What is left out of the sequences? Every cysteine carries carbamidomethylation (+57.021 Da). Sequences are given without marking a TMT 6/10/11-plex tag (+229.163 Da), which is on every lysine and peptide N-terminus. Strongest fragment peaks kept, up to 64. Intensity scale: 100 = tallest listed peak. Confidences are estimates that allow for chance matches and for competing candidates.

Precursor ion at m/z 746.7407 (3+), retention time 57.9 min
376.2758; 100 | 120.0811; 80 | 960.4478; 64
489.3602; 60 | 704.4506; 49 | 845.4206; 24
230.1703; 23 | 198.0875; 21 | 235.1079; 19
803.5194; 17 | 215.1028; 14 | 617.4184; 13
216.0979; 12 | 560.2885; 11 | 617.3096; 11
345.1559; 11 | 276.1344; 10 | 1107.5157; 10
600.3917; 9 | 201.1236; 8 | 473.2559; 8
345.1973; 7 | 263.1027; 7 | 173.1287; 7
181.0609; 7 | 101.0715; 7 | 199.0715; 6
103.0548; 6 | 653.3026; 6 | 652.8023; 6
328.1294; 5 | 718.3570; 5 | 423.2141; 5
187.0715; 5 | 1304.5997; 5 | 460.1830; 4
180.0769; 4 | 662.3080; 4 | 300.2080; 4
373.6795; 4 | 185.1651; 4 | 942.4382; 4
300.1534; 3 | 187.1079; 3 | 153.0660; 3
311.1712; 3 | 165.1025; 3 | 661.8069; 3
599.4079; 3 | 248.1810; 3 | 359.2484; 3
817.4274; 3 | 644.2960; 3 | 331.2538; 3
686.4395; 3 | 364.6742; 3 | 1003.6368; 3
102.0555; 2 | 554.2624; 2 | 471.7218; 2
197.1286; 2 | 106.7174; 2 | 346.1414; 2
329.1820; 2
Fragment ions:
376.2758 → y1+
489.3602 → y2+
617.4184 → y3+
704.4506 → y4+
803.5194 → y5+
1003.6368 → y7+
345.1973 → b1+
473.2559 → b2+
560.2885 → b3+
617.3096 → b4+
845.4206 → b6+
960.4478 → b7+
1107.5157 → b8+
359.2484 → y1-NH3+
599.4079 → y3-H2O+
600.3917 → y3-NH3+
686.4395 → y4-H2O+
942.4382 → b7-H2O+
1304.5997 → b10-H2O+
817.4274 → a6+
173.1287 → internal SL-CO
187.0715 → internal GE
187.1079 → internal VS
198.0875 → internal QS-H2O
201.1236 → internal SL
215.1028 → internal VD
216.0979 → internal QS
235.1079 → internal DF-CO
263.1027 → internal DF
276.1344 → internal FQ
311.1712 → internal QSL-H2O
329.1820 → internal QSL
101.0715 → immonium Q
102.0555 → immonium E
120.0811 → immonium F
230.1703 → intact tag
Peptide call: DQSGEVDFQSLVSQLK
Est. probability: 99%
Lower-ranked matches: none in contention
Modifications: only the fixed ones
Monoisotopic mass: 2237.1945 Da
Mass error: +2.6 ppm
Explained intensity: 84%
Cleavages seen: 13 of 15
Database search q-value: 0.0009
Protein's organism: Mus musculus
Measured neutral mass: 2237.200 Da
Order taken from the database: E5-V6, S10-L11

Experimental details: Sample: Mus musculus. Sample conditions: strain: C57BL/6 background; material: tibialis anterior muscle; health: mixed: healthy and Duchenne muscular dystrophy models; time: 80 weeks of age; multiplexed genotypes: wild type, mdx, mdx52 (3 mice each); fraction: IEF fraction 12. The protein sample was treated with trypsin for digestion. Measured on Q Exactive (HCD).